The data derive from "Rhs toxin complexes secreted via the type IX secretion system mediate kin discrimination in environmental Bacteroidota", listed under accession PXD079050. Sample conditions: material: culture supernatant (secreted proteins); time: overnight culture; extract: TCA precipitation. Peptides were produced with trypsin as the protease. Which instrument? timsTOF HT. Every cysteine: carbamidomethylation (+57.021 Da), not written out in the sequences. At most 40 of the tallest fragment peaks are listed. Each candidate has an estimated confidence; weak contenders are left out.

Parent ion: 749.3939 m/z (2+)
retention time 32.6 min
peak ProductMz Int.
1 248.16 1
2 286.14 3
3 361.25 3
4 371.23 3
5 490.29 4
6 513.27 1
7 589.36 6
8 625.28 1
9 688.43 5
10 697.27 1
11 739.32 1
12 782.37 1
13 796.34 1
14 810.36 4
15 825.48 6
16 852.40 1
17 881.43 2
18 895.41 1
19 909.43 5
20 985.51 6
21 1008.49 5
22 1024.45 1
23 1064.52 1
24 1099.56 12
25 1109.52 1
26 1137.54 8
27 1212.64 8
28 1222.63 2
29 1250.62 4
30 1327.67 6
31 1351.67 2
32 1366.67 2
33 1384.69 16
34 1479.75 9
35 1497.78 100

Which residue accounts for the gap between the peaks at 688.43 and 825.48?
The match is histidine (H): gap 137.05, residue mass 137.06.

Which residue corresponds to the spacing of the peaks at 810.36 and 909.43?
The gap comes to 99.07. The residue that fits is valine (V), residue mass 99.07.

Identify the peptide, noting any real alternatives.
IGDINCHVVELTK (confident)

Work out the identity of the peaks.
248.16 (y2) | 286.14 (b3) | 361.25 (y3) | 490.29 (y4) | 513.27 (b5) | 589.36 (y5) | 688.43 (y6) | 782.37 (a7) | 810.36 (b7) | 825.48 (y7) | 881.43 (a8) | 909.43 (b8) | 985.51 (y8) | 1008.49 (b9) | 1099.56 (y9) | 1137.54 (b10) | 1212.64 (y10) | 1222.63 (a11) | 1250.62 (b11) | 1327.67 (y11) | 1351.67 (b12) | 1366.67 (y12-H2O) | 1384.69 (y12) | 1497.78 (precursor)

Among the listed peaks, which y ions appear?
y2, y3, y4, y5, y6, y7, y8, y9, y10, y11 and y12.

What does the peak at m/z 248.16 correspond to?
What appears at m/z 248.16 is y2, namely the last 2 residues (TK), charge 1+.

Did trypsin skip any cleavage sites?
Zero missed sites.